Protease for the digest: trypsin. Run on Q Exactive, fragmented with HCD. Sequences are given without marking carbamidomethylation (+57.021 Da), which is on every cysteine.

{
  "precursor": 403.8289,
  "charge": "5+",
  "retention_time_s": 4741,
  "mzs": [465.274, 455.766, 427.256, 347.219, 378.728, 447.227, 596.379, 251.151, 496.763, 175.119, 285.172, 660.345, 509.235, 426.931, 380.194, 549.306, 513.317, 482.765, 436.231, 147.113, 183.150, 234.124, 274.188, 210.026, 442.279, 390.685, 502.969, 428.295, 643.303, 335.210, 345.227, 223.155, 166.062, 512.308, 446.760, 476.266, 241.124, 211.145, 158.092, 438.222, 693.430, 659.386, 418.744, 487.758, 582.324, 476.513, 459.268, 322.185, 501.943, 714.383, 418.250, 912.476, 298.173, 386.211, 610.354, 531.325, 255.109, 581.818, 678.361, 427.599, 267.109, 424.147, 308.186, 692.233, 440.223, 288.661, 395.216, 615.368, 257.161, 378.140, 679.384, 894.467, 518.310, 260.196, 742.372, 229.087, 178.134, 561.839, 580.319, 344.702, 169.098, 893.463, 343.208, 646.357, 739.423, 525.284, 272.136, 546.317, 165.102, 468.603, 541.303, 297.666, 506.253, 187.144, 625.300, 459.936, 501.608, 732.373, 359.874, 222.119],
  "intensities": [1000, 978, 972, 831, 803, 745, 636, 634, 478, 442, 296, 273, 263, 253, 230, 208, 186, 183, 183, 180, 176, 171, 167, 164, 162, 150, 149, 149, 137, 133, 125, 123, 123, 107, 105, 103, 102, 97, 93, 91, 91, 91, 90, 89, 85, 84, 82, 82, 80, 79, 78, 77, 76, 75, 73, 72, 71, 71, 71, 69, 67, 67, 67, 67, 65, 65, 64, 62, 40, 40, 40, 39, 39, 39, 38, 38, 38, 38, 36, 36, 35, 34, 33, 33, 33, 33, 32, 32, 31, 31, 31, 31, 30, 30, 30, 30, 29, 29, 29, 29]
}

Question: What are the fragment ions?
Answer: 465.274 = y(13)+++, 455.766 = y(9)++, 427.256 = y(8)++, 378.728 = y(7)++, 447.227 = b(7)++, 251.151 = b(2), 496.763 = b(8)++, 175.119 = y(1), 285.172 = y(8)+++, 509.235 = b(4), 426.931 = y(12)+++, 380.194 = b(3), 513.317 = y(5), 274.188 = y(2), 442.279 = y(4), 502.969 = y(14)+++, 335.210 = y(6)++, 345.227 = y(3), 223.155 = a(2), 512.308 = y(10)++, 446.760 = y(9)-H2O++, 158.092 = y(1)-NH3, 438.222 = b(7)-H2O++, 418.744 = y(8)-NH3++, 487.758 = b(8)-H2O++, 582.324 = b(10)++ 13C, 418.250 = y(8)-H2O++, 581.818 = b(10)++, 267.109 = int(HE), 257.161 = y(5)++, 561.839 = y(11)++, 580.319 = int(PSRAPA), 169.098 = int(AP), 739.423 = y(7)-NH3, 525.284 = b(14)+++, 272.136 = int(DR), 501.608 = b(13)+++

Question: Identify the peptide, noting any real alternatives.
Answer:
1. LHEEIDRVIGPSRAPAVR (confident, 99%)

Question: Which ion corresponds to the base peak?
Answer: m/z 465.274 is y(13)+++: the last 13 residues (DRVIGPSRAPAVR), charge 3+.

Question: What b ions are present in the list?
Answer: b2, b3, b4, b7, b8, b10, b13 and b14.

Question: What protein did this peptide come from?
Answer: Cytochrome P450 2E1 (Cyp2e1, Q05421), residues 325 to 342.